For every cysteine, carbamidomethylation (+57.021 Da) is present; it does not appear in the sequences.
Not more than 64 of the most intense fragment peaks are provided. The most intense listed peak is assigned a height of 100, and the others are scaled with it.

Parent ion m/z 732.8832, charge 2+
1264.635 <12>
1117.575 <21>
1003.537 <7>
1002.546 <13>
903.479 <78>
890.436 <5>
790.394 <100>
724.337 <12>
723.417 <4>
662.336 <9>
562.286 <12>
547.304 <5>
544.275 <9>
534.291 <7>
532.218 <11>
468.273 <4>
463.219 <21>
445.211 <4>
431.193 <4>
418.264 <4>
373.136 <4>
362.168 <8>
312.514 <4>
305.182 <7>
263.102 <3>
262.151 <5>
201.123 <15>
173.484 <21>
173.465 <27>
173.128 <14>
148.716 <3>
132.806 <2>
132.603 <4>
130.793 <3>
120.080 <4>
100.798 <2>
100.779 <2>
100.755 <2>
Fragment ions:
305.182 y3 +ASK
418.264 y4 +I
547.304 y5 +E
662.336 y6 +D
790.394 y8 +GA
903.479 y9 +L
1002.546 y10 +V
1117.575 y11 +D
1264.635 y12 +F
201.123 b2 +SL
463.219 b4 +FD
562.286 b5 +V
445.211 b4-H2O
544.275 b5-H2O
173.128 a2
534.291 a5
263.102 FD internal
362.168 FDV internal
373.136 GADE internal
120.080 immonium F
Proposed sequence: SLFDVLGADEIASK (very strong, 99%)
Mods: none; Precursor mass error: +0.7 ppm; Matched intensity: 74%; Bonds covered: 9 of 13; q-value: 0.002; Protein's organism: Schizosaccharomyces japonicus; Measured neutral mass: 1463.752 Da; Peptide ends: one end was not made by the enzyme; Order taken from the database: S1-L2, G7-A8, A12-K14

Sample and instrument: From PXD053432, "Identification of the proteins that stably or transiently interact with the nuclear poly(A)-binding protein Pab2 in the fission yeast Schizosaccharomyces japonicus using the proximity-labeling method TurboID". Sample origin: Schizosaccharomyces japonicus. Sample conditions: material: vegetative cells; genotype: Pab2-TurboID fusion; treatment: bait: Pab2-TurboID proximity labeling; extract: streptavidin enrichment of biotinylated proteins. Cleavage enzyme: trypsin. For these measurements the instrument was Orbitrap Fusion and fragmentation was done by HCD.